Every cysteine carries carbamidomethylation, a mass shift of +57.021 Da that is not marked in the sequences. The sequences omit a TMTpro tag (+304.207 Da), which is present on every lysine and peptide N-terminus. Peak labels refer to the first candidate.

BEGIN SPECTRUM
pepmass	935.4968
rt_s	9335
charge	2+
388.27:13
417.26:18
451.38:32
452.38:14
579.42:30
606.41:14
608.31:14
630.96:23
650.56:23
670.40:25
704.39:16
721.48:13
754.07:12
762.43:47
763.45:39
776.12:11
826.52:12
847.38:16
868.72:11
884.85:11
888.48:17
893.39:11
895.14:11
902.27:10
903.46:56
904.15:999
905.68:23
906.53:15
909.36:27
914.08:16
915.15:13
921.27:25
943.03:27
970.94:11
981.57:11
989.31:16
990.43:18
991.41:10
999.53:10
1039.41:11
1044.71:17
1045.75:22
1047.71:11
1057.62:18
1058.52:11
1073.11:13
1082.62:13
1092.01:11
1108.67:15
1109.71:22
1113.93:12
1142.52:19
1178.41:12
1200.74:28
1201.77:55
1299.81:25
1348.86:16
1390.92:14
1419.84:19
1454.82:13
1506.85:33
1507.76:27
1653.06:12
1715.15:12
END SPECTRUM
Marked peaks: y6 762.43 | y10 1200.74 | b3 +M(ox)AF 670.40
Best candidate: M(ox)AFPLLDMVDLER
Assignment confidence: fairly high, 90%
Molecular formula: C77[13C]7H137N17[15N]2O24S2 | Calculated mass: 1868.9701 Da | Error: +4.8 ppm | Explained intensity: 5% | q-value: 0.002 | Source protein: Haloacid dehalogenase-like hydrolase domain-containing 5 (HDHD5, Q9BXW7) | Residues: 162-174 | Species: Homo sapiens | Observed mass: 1868.979 Da | Residues the ladder does not order: M1-F3, P4-D7, M8-R13

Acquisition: Origin (species): Homo sapiens. The sample: strain: Ramos; material: cells. Enzyme: trypsin. Ions fragmented via CID. Expect fragment mass errors of up to 0.5 m/z.